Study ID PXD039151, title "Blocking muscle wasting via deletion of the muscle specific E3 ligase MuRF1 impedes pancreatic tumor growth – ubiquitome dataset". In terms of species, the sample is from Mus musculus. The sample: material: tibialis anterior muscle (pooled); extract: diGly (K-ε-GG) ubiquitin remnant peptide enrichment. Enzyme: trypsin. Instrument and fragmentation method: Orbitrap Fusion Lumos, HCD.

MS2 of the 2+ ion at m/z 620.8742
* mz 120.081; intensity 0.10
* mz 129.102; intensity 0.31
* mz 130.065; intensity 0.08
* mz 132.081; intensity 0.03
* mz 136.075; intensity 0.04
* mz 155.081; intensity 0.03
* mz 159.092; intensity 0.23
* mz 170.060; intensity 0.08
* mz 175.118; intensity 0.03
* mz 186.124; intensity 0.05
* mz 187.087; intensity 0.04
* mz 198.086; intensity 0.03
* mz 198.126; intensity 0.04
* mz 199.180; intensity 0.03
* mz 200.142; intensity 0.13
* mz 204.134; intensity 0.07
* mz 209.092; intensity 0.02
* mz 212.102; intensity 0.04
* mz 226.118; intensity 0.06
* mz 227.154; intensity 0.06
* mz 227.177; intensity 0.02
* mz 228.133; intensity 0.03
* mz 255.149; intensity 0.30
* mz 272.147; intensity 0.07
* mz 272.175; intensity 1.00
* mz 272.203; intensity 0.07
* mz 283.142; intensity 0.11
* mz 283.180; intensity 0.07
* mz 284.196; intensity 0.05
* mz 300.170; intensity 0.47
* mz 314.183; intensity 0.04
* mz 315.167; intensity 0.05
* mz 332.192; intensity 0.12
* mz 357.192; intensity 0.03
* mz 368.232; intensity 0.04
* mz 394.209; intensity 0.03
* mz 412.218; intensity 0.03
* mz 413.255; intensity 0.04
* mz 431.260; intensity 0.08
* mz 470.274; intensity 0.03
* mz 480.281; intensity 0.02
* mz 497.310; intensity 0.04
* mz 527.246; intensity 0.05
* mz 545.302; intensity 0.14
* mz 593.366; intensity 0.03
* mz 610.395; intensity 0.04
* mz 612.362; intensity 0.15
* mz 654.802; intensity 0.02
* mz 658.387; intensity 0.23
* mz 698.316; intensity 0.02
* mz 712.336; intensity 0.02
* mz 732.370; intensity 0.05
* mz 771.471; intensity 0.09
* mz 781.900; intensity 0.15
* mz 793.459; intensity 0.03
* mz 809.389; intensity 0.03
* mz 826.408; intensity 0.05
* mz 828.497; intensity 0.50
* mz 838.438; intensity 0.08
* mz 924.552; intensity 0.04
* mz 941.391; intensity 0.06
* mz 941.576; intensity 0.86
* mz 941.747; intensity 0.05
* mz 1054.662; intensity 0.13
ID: WLLGLLNVQGK
Conf.: 0.99
Competing matches: none
Mods: none; Chemical formula: C59H97N15O14; Monoisotopic mass: 1239.7339 Da; Mass error: -0.1 ppm; Intensity explained: 68%; Bonds covered: 9 of 10; Protein match: Malonyl-CoA decarboxylase, mitochondrial (Mlycd, Q99J39); Organism: Mus musculus; Precursor neutral mass: 1239.734 Da; Order not shown by the fragments: G10-K11
Explained peaks: a2 at 272.18; y9 at 941.58; y8 at 828.50; b2 at 300.17; y1-H2O at 129.10; y6 at 658.39; immonium W at 159.09; p-NH3++ at 612.36; y5 at 545.30; y10 at 1054.66; y3 at 332.19; y7 at 771.47; y4 at 431.26; y2 at 204.13; y2-H2O at 186.12; y3-NH3 at 315.17; internal LLG at 284.20; b3 at 413.26; y3-H2O at 314.18; y9-NH3 at 924.55; b4 at 470.27; internal LN at 228.13; b7-NH3 at 793.46; internal LL-CO at 199.18; internal LL at 227.18